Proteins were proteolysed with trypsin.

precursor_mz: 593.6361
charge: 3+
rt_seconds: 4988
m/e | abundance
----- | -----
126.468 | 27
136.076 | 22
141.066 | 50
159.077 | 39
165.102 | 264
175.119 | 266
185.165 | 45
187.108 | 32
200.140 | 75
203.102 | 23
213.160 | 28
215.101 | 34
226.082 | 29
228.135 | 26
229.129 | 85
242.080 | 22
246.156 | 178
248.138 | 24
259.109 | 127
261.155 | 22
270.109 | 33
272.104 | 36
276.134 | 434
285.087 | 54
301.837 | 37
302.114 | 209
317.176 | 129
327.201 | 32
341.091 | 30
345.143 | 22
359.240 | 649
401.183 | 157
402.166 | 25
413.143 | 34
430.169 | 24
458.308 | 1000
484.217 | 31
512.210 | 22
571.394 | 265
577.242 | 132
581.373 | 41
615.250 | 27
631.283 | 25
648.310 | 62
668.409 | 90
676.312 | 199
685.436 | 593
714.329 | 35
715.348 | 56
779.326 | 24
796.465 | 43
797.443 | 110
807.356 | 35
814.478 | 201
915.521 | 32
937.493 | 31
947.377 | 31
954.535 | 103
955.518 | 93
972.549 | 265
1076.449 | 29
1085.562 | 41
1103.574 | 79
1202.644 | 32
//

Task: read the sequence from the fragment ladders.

Precursor: m/z 593.6361; charge: 3+; neutral mass: 1777.886 Da.

y ions, from the C-terminus, starting at water plus a proton (19.018):
y1 175.119: +156.101 = R
y2 246.156: +71.037 = A
y3 359.240: +113.084 = L/I
y4 458.308: +99.068 = V
y5 571.394: +113.086 = L/I
y6 685.436: +114.042 = N
y7 814.478: +129.042 = E
y8 915.521: +101.043 = T
y9 972.549: +57.028 = G
y11 1202.644: +230.095 = a gap, perhaps E + T, or M + V
Going from the last y ion to the whole peptide (MH+): 576.25 = a gap, not read here

b series, read from the N-terminus, beginning at a proton (1.007):
b2 276.134: +275.127 = a gap, perhaps F + Q, or K + M(+15.99)
b4 577.242: +301.108 = a gap, perhaps D + W
b5 676.312: +99.070 = V
b6 807.356: +131.044 = M

Combined: <gap 275.127><gap 301.108>VMGTENLVLAR. These steps give only the mass of each gap. L is written for L/I.

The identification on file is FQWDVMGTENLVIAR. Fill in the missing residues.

- FQ: calculated 275.127, observed 275.127
- WD: calculated 301.106, observed 301.108
Its calculated mass is 1777.882 Da, and the precursor gives 1777.886.

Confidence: 0.99
Marked peaks: int(GT-H2O) = 141.066, int(GT) = 159.077, y1 = 175.119, int(LV-CO) = 185.165, int(DV-CO) = 187.108, int(NL-CO) = 200.140, int(LV) = 213.160, int(DV) = 215.101, int(NL) = 228.135, y2-NH3 = 229.129, y2 = 246.156, a2 = 248.138, b2-NH3 = 259.109, b2 = 276.134, int(WD) = 302.114, int(NLV) = 327.201, int(TEN) = 345.143, y3 = 359.240, int(WDV) = 401.183, int(QWD) = 430.169, y4 = 458.308, y5 = 571.394, b4 = 577.242, a5 = 648.310, y6-NH3 = 668.409, b5 = 676.312, y6 = 685.436, y7-H2O = 796.465, y7-NH3 = 797.443, b6 = 807.356, y7 = 814.478, y8 = 915.521, y9-H2O = 954.535, y9-NH3 = 955.518, y9 = 972.549, b9-H2O = 1076.449, y11 = 1202.644